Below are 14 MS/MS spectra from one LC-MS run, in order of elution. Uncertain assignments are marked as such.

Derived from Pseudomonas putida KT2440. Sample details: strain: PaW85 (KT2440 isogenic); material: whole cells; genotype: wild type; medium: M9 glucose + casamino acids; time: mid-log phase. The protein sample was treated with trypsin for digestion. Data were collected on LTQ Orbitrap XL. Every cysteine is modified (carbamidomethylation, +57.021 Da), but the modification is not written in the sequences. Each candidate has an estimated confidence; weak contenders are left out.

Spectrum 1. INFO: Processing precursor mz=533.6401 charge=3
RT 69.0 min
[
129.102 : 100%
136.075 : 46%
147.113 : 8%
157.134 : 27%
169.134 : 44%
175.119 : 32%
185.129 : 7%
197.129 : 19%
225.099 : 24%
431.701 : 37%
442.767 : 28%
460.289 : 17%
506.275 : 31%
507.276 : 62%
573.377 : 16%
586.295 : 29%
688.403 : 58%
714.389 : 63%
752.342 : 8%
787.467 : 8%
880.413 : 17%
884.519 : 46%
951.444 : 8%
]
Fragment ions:
* 175.119 = y1 +R
* 460.289 = y4 +IAT
* 573.377 = y5 +I
* 688.403 = y6 +D
* 787.467 = y7 +V
* 884.519 = y8 +P
* 442.767 = y8(2+)
* 586.295 = b6
* 714.389 = b7 +K
* 157.134 = int(IA-CO)
* 169.134 = int(PV-CO)
* 185.129 = int(IA)
* 197.129 = int(PV)
Peptide call: SRTPSGKPVDIIATR selected as M+1, probability 0.99

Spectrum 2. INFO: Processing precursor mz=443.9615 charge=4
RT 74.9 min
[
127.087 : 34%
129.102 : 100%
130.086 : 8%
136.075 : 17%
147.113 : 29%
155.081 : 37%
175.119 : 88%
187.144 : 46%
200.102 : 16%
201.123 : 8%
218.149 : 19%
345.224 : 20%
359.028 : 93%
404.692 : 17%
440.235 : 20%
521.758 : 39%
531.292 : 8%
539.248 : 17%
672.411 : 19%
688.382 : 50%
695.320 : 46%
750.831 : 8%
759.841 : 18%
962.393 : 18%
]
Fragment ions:
* 175.119 = y1 +R
* 440.235 = y3 +HQ
* 962.393 = y7
* 695.320 = y11(2+)
* 759.841 = y12(2+) +E
* 539.248 = y13(3+) +P
* 750.831 = y12-H2O(2+)
* 129.102 = a2
* 127.087 = int(GP-CO)
* 155.081 = int(GP)
* 136.075 = imm. Y
Peptide call: VGPEGLEKYDEDHQR selected as M+1, probability 0.90

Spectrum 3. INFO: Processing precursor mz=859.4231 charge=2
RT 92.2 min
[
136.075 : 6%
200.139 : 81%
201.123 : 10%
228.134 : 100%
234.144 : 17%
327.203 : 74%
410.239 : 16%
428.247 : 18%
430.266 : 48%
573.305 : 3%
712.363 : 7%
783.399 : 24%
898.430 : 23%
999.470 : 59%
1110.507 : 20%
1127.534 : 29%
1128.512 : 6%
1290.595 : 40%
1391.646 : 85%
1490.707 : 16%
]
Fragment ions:
* 234.144 = y2 +SK
* 430.266 = y4 +PV
* 712.363 = y7 +N[-17.0265]GQ
* 783.399 = y8 +A
* 898.430 = y9 +D
* 999.470 = y10 +T
* 1127.534 = y11 +Q
* 1290.595 = y12 +Y
* 1391.646 = y13 +T
* 1490.707 = y14 +V
* 228.134 = b2 +NL
* 327.203 = b3 +V
* 428.247 = b4 +T
* 1110.507 = y11-NH3
* 410.239 = b4-H2O
* 573.305 = b5-H2O
* 200.139 = a2
* 201.123 = int(VT)
* 136.075 = imm. Y
Peptide call: NLVTYQTDAN[-17.0265]GQPVSK, probability 0.50; NLVTYQTDANGQ[-17.0265]PVSK, probability 0.25
The peaks do not settle the modification site.

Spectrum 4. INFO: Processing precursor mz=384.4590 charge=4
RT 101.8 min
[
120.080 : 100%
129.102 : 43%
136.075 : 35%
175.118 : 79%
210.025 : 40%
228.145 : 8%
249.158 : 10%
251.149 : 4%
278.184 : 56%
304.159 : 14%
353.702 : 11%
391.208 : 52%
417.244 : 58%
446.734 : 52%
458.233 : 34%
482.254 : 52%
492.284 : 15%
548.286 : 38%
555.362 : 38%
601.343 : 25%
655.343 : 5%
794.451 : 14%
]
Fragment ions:
* 175.118 = y1 +R
* 353.702 = y5(2+)
* 446.734 = y7(2+) +GE
* 482.254 = y8(2+) +A
* 228.145 = b2 +AR
* 458.233 = b4 +TE
* 120.080 = imm. F
Peptide call: ARTELAGELRFDR selected as M+1, probability 0.99

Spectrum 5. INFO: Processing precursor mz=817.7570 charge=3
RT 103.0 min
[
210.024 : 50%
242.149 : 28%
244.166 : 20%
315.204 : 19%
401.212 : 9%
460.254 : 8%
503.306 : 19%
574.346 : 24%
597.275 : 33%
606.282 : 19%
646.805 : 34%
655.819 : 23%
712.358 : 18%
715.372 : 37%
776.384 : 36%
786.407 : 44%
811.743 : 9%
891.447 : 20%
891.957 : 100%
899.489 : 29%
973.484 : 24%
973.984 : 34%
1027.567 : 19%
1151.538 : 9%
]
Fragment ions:
* 401.212 = y3 +PER
* 715.372 = y6 +GKE
* 786.407 = y7 +A
* 899.489 = y8 +L
* 1027.567 = y9 +Q
* 606.282 = b11(2+)
* 655.819 = b12(2+) +V
* 712.358 = b13(2+) +L
* 776.384 = b14(2+) +Q
* 891.957 = y16-H2O(2+)
* 597.275 = b11-H2O(2+)
* 646.805 = b12-H2O(2+)
* 811.743 = parent-NH3(3+)
* 242.149 = int(LQ)
Peptide call: GVSIHRQDCASVLQLAGKEPER selected as M+1, probability 0.90

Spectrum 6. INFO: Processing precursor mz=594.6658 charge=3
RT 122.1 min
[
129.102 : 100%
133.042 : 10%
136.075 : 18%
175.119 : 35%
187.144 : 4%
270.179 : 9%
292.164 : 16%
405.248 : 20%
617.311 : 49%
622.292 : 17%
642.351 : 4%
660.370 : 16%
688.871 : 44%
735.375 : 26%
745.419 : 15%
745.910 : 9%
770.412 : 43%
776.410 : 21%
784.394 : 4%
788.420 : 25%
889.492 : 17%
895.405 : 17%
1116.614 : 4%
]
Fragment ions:
* 776.410 = y7
* 889.492 = y8 +I
* 1116.614 = y11 +GAV
* 688.871 = y13(2+) +PY
* 745.419 = y14(2+) +L
* 292.164 = b2 +YK
* 405.248 = b3 +L
* 129.102 = y1-H2O
* 136.075 = imm. Y
Peptide call: YKLPYGAVISVKEGEK selected as M+1, probability 0.90

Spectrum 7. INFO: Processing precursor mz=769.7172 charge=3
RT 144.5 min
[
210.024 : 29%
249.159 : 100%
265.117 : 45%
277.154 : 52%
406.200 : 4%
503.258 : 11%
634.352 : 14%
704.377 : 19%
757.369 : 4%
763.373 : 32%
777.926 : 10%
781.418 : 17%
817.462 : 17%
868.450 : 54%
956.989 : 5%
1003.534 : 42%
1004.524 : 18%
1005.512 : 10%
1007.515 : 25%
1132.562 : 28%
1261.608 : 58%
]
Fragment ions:
* 634.352 = y6
* 781.418 = y7 +F
* 868.450 = y8 +S
* 1005.512 = y9 +H
* 503.258 = y9(2+)
* 777.926 = y14(2+)
* 956.989 = y17(2+) +TQE
* 1007.515 = y18(2+) +T
* 763.373 = b13(2+)
* 265.117 = a2
Peptide call: EYTTQEHLVSLHSFALTSSR selected as M+1, probability 0.90

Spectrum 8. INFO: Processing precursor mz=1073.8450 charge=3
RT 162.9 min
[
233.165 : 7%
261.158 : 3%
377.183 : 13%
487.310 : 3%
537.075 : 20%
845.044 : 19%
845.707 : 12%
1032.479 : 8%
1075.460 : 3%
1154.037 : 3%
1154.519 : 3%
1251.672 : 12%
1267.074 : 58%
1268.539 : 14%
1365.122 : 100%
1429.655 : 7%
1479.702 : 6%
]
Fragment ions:
* 487.310 = y4
* 1032.479 = y17(2+)
* 1154.037 = y20(2+) +GAD
* 1267.074 = y22(2+) +PE
* 1365.122 = y24(2+) +PV
* 1479.702 = y27(2+) +TGA
* 261.158 = b2 +IF
* 233.165 = a2
* 377.183 = int(FTGA)
Peptide call: IFTGAPVPEGADCVEMQENTEVLEDGRVR selected as M+1, probability 0.60

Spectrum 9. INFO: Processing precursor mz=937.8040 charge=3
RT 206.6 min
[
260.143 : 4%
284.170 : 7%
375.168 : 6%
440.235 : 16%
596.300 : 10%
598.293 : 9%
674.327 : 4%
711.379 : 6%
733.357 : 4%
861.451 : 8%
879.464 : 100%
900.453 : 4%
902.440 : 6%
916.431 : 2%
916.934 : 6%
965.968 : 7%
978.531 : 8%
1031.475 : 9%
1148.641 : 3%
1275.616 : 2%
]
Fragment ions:
* 284.170 = y2 +HK
* 598.293 = y5 +AQD
* 711.379 = y6 +I
* 879.464 = y8 +PA
* 440.235 = y8(2+)
* 978.531 = y9 +V
* 1148.641 = y11 +GL
* 1275.616 = y22(2+)
* 260.143 = b2 +MK
* 375.168 = b3 +D
* 674.327 = b5 +WL
* 1031.475 = b8 +DEI
* 916.431 = b15(2+)
* 965.968 = b16(2+) +V
* 861.451 = y8-H2O
* 596.300 = int(PAIAQD)
* 916.934 = b15(2+)+i
Peptide call: MKDWLDEIKWNSDGLVPAIAQDHK selected as M+2, probability 0.85

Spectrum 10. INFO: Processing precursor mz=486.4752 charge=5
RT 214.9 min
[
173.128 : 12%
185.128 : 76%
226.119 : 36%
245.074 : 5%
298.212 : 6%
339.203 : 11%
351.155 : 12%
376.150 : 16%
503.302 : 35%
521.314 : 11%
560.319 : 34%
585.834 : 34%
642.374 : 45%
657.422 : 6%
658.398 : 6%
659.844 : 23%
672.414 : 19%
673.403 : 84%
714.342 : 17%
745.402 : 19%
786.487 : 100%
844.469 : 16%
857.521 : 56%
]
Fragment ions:
* 503.302 = y4
* 745.402 = y6 +NQ
* 844.469 = y7 +V
* 659.844 = y11(2+)
* 185.128 = b2 +AL
* 298.212 = b3 +L
* 226.119 = int(PAG)
* 339.203 = int(PAGL)
* 376.150 = int(PYD)
Peptide call: ALLFQVVPAGLPYDVVNQPMKK selected as M+1, probability 0.90

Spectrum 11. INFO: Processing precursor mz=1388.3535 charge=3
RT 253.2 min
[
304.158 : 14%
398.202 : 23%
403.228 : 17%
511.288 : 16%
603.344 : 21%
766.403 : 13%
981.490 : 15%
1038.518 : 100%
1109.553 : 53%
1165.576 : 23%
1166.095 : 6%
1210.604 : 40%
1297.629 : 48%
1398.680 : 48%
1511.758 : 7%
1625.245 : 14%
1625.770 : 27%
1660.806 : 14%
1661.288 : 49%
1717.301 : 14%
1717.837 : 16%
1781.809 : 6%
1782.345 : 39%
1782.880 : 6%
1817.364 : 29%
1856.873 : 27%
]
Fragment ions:
* 304.158 = y2 +ER
* 403.228 = y3 +V
* 603.344 = y5 +SL
* 766.403 = y6 +Y
* 981.490 = y8 +SQ
* 1038.518 = y9 +G
* 1109.553 = y10 +A
* 1210.604 = y11 +T
* 1297.629 = y12 +S
* 1398.680 = y13 +T
* 1511.758 = y14 +L
* 1856.873 = y17 +SEE
* 1625.245 = y30(2+)
* 1660.806 = y31(2+) +A
* 1817.364 = y34(2+) +AEL
* 398.202 = b4-H2O
* 511.288 = b5-H2O
* 1625.770 = b32-H2O(2+)
Peptide call: NISTIAELADQTAEQAQHSALLSEELTSTAGSQYSLVER selected as M+1, probability 0.75

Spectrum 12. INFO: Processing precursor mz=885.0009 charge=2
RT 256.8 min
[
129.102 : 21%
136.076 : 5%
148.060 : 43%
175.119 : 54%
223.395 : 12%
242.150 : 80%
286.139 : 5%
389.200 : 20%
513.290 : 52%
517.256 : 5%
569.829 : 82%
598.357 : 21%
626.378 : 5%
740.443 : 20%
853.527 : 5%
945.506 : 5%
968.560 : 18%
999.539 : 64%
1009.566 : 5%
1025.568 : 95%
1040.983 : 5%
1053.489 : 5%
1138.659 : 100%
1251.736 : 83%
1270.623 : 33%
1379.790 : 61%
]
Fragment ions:
* 148.060 = y1 +E
* 389.200 = y4 +LGA
* 517.256 = y5 +Q
* 598.357 = b5
* 740.443 = b7 +AA
* 853.527 = b8 +L
* 968.560 = b9 +D
* 1025.568 = b10 +G
* 513.290 = b10(2+)
* 1138.659 = b11 +L
* 569.829 = b11(2+)
* 1251.736 = b12 +L
* 626.378 = b12(2+)
* 1379.790 = b13 +Q
* 242.150 = int(LQ)
* 286.139 = int(LDG)
Peptide call: RQTVIAALDGLLQLGAE selected as M+1, probability 0.99

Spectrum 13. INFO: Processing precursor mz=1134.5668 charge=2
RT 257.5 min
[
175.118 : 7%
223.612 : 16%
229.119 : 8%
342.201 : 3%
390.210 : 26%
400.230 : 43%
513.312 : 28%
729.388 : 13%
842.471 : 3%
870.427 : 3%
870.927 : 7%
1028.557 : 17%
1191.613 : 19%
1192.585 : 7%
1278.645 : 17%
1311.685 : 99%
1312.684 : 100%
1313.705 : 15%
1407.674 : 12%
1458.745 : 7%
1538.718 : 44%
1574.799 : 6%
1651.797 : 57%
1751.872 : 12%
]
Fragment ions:
* 175.118 = y1 +R
* 400.230 = y3 +PQ
* 513.312 = y4 +L
* 842.471 = y7 +ITD
* 1028.557 = y8 +W
* 1191.613 = y9 +Y
* 1278.645 = y10 +S
* 1407.674 = y11 +E
* 1651.797 = y13 +LM
* 729.388 = b7
* 1538.718 = b13
* 229.119 = int(DL)
Peptide call: SQMGLVLMESYWITDLPQR selected as M+1, probability 0.90; SQMGLVLMESYWLTDLPQR selected as M+1, probability 0.05
The I/L forms fit the peaks equally well.

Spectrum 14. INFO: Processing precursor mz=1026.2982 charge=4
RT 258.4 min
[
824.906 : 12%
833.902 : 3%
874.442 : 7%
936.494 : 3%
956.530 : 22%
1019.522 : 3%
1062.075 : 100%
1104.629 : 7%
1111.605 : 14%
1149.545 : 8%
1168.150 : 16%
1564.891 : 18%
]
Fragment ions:
* 1104.629 = y11
* 1564.891 = y15
* 956.530 = y18(2+) +PSY
* 1062.075 = y20(2+) +PN
* 1111.605 = y21(2+) +V
* 1168.150 = y22(2+) +L
* 936.494 = b9
* 833.902 = b16(2+)
* 1019.522 = b10-H2O
* 824.906 = b16-H2O(2+)
* 874.442 = b17-H2O(2+)
Peptide call: EGLAHLMLATLDQGDTVLVPNPSYPIHIYGAVIAGAQVR selected as M+2, probability 0.60